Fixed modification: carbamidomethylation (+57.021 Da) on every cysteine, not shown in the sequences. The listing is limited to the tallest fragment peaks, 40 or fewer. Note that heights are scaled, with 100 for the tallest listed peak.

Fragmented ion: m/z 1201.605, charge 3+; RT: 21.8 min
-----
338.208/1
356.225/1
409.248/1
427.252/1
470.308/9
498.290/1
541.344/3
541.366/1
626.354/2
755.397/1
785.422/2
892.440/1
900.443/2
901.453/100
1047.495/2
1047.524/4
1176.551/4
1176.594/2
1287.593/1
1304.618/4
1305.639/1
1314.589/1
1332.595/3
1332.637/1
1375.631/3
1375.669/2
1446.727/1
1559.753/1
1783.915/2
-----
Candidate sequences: none found
Neutral mass: 3601.793 Da

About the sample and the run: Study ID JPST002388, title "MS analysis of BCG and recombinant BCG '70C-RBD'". Sample details: organism: Mycobacterium bovis BCG; medium: Sauton medium; extract: SDS-PAGE gel band, in-gel trypsin digest. The proteins underwent trypsin digestion. The experiment used TripleTOF 5600 as its mass spectrometer.